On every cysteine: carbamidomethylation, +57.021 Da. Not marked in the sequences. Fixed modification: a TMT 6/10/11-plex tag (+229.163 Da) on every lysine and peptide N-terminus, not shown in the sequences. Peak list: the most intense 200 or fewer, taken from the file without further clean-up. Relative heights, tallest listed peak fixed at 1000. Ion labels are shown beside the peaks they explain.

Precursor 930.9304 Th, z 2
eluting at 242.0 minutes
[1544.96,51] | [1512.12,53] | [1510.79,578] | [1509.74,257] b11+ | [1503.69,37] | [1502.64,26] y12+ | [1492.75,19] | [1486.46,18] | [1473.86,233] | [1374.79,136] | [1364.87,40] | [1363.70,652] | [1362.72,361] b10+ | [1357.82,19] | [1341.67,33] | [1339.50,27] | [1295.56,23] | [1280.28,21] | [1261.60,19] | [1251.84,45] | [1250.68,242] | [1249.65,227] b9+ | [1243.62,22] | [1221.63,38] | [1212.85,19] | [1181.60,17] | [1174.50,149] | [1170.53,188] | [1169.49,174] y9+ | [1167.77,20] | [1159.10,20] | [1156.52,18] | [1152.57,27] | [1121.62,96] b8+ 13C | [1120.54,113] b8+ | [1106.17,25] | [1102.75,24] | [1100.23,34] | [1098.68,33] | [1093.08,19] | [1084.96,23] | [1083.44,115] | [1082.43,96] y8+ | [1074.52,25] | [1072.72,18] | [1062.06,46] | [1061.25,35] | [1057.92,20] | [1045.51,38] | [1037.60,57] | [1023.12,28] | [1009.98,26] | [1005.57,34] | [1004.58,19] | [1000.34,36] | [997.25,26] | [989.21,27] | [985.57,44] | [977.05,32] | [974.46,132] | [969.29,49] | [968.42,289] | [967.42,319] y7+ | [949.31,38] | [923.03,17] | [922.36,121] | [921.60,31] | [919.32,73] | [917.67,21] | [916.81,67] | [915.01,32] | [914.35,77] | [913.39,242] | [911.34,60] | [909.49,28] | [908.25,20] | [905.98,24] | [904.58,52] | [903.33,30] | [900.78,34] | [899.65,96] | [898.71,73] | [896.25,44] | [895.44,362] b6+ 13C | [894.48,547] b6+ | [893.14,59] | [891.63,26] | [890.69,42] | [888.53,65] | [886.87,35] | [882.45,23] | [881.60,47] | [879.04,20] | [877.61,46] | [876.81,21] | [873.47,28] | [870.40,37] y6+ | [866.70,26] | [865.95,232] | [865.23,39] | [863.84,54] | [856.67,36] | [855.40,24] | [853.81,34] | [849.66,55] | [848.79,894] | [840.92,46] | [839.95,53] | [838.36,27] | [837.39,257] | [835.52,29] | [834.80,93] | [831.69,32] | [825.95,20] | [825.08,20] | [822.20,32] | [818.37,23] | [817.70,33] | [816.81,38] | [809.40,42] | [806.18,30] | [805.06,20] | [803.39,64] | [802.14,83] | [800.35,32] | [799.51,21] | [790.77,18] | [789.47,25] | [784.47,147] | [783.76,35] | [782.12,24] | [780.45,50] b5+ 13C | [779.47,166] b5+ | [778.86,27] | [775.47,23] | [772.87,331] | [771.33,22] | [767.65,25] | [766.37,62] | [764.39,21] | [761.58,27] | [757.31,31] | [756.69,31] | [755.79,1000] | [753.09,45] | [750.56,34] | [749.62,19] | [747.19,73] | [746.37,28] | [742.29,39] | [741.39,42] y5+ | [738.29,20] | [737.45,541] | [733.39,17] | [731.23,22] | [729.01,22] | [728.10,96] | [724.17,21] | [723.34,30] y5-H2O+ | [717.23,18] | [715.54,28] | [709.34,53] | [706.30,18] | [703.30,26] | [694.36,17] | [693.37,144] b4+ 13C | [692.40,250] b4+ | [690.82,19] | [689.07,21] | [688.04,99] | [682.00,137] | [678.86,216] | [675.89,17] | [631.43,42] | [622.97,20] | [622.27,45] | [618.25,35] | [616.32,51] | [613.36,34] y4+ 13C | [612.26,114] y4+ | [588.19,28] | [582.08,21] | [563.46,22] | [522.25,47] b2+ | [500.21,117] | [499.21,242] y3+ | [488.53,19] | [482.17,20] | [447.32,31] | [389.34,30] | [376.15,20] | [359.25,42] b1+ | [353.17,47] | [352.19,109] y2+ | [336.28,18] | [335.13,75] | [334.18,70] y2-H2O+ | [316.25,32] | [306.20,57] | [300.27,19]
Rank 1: EYGISDPEEIM(+15.99)WF [99%]
Modified residues: oxidation on M11
Molecular formula: C83[13C]4H122N15[15N]O27S
Precursor mass error: -1.5 ppm
Matched intensity: 24%
Backbone bonds with an ion: 10 of 12
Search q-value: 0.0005

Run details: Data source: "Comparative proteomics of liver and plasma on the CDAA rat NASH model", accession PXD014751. Sample organism: Rattus norvegicus. Sample conditions: strain: Han Wistar (RjHan:WI); time: 12 weeks on diet; diet: CDAA and CSAA animals mixed in one TMT plex. Protein digestion was performed with trypsin. Data were collected with CID fragmentation on Orbitrap Fusion Lumos. Fragment masses are of low resolution, good to about 0.5 m/z.